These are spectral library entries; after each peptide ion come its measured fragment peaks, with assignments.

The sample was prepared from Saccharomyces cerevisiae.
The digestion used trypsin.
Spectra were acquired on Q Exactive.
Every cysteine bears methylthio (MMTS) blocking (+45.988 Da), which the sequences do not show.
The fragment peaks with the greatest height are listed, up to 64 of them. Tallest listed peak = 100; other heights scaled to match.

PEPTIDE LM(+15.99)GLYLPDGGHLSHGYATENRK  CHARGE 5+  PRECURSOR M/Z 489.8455
169.133	33	?
175.119	47	?
177.102	53	?
180.101	31	?
185.092	25	?
187.144	21	?
197.128	33	b2-CH4SO
199.180	18	?
201.123	20	?
205.064	16	?
213.087	19	?
215.139	17	?
223.106	36	?
233.164	58	?
249.160	22	?
251.102	26	?
254.150	18	b3-CH4SO
261.127	17	b2
268.165	49	?
307.091	100	?
318.147	74	b3
334.176	16	internal-GLY
359.241	40	?
372.225	40	?
380.145	42	?
403.237	32	a4
408.140	28	?
417.254	31	y3
428.261	29	?
429.697	37	?
431.232	28	b4
448.271	25	?
458.307	84	?
464.187	19	internal-PDGGH
469.314	21	?
481.213	27	internal-M(+15.99)GLY
497.229	18	?
509.586	17	y14^3+
530.295	52	b5-CH4SO
546.299	24	y4
547.927	19	y15^3+
549.271	20	?
566.302	56	a5
580.282	32	y16^3+
580.613	47	y16^3+ M+1
581.777	16	y10^2+
594.295	55	b5
647.345	42	y5
672.439	77	?
685.401	76	?
699.422	30	?
700.414	22	?
718.383	63	y6
751.361	18	?
763.875	35	y14^2+
773.457	50	?
783.469	17	?
821.388	32	y15^2+
845.424	29	?
881.447	32	y7
895.533	18	?
938.465	58	y8
958.511	17	?
1162.562	17	y10
Chance of being right: 99%

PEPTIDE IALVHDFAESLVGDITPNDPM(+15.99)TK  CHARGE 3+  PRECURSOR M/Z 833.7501
173.128	13	internal-SL-CO
177.102	28	?
185.128	12	b2
187.144	8	internal-IT-CO
199.181	10	?
201.123	15	internal-SL
205.098	17	?
215.139	9	internal-IT
227.174	16	?
237.123	9	?
262.118	34	?
272.122	15	internal-VGD
327.130	8	internal-PND
381.191	27	?
387.186	18	internal-GDIT
409.186	14	?
409.686	16	y7^2+
428.250	31	y4-CH4SO
466.258	9	?
480.260	17	?
492.248	94	y4
533.270	20	b10-H2O^2+
542.278	17	b10^2+
674.334	38	?
721.316	9	y6
727.400	10	?
754.371	38	y7-CH4SO
775.381	14	?
796.432	17	b7
800.360	11	y7-H2O
812.390	8	?
818.368	100	y7
825.900	8	?
847.451	9	?
855.423	22	y8-CH4SO
862.409	27	?
867.473	16	b8
883.432	9	?
899.431	9	?
919.416	60	y8
931.503	20	?
968.511	8	a9
996.511	30	b9
1009.478	21	?
1018.530	13	?
1025.504	13	?
1032.499	11	y9
1047.565	9	?
1065.533	63	b10-H2O
1083.538	49	b10
1131.625	9	?
1140.546	19	y11-CH4SO
1147.534	10	y10
1158.474	74	?
1171.513	9	?
1178.616	43	b11-H2O
1196.634	18	b11
1204.547	34	y11
1210.644	8	?
1216.564	14	?
1257.550	31	?
1295.694	13	b12
1354.667	9	?
1467.737	21	b14
Chance of being right: 99%

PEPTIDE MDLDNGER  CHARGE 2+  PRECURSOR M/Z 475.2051
70.066	14	?
72.081	9	?
74.060	2	?
75.056	1	?
84.081	11	?
86.097	53	Imm-L/I
87.055	2	Imm-N
88.039	2	Imm-D
97.479	2	?
101.071	1	?
102.054	2	Imm-E
104.053	100	Imm-M
110.071	2	?
112.087	2	Imm-R-NH3
116.070	1	?
120.080	1	?
126.055	2	?
129.102	21	?
130.068	1	?
130.086	5	?
136.076	8	?
145.060	1	?
147.112	14	?
158.092	5	y1-NH3
159.112	2	?
173.127	1	?
174.058	14	?
175.119	18	y1
186.085	2	?
187.106	1	?
193.095	2	?
197.127	1	?
200.138	2	?
201.069	21	?
201.122	9	internal-DL-CO
202.052	4	?
218.148	5	?
219.059	1	?
219.079	26	a2
229.116	6	internal-DL
232.139	2	?
247.074	47	b2
248.159	1	?
304.160	2	y2
314.151	2	?
330.140	1	?
344.149	2	?
360.155	2	b3
361.179	12	y3
427.238	1	?
444.696	1	?
458.194	7	y4-NH3
565.810	1	?
573.222	5	y5-NH3
590.250	58	y5
591.747	2	?
601.213	2	?
686.299	2	?
703.335	57	y6
709.331	2	?
800.346	2	y7-H2O
801.334	3	y7-NH3
818.360	54	y7
820.358	2	?
Chance of being right: 99%